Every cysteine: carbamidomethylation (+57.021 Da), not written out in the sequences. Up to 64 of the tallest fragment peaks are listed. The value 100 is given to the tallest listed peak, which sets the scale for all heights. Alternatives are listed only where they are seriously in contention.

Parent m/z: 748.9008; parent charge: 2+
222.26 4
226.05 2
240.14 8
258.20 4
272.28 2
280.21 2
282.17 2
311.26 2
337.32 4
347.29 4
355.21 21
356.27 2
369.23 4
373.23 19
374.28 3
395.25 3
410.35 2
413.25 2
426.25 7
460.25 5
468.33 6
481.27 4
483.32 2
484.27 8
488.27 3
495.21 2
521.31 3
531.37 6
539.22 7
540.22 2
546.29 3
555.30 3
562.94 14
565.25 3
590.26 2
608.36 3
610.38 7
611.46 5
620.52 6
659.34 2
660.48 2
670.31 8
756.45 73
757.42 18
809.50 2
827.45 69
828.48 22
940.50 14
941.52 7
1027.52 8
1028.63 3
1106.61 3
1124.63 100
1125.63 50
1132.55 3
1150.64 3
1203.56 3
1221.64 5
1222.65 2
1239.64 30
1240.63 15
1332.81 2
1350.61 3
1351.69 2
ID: EKDPSLAPQALAEK
Probability: 99%
PTMs: none | Calculated mass: 1495.7882 Da | Precursor mass error: -0.8 ppm | Explained intensity: 83% | Bond coverage: 11 of 13 | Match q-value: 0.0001 | Protein match: 7-methyl-GTP pyrophosphatase (Bd2448, Q6MKE8) | Organism: Bdellovibrio bacteriovorus | Stretches of unproven order: E1-K2, A12-E13
Fragment matches: b2-H2O = 240.14 | y3 = 347.29 | b3-H2O = 355.21 | b3 = 373.23 | b3 isotope = 374.28 | y4 = 460.25 | y5 = 531.37 | b5-H2O = 539.22 | y11^2+ = 562.94 | y12^2+ = 620.52 | y6 = 659.34 | b6 = 670.31 | y7 = 756.45 | y7 isotope = 757.42 | y8-H2O = 809.50 | y8 = 827.45 | y8 isotope = 828.48 | y9 = 940.50 | y9 isotope = 941.52 | y10 = 1027.52 | y10 isotope = 1028.63 | y11-H2O = 1106.61 | y11 = 1124.63 | y11 isotope = 1125.63 | b11-H2O = 1132.55 | b11 = 1150.64 | b12-H2O = 1203.56 | y12 = 1239.64 | y12 isotope = 1240.63 | b13-H2O = 1332.81 | b13 = 1350.61 | b13 isotope = 1351.69

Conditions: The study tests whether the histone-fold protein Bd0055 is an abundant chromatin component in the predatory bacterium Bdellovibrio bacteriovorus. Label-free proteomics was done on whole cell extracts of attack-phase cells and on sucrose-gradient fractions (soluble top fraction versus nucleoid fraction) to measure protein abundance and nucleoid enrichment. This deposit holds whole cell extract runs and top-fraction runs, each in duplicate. Proteins were cut into peptides with trypsin. The fragments were produced by CID. Fragment m/z values are accurate only to about 0.5.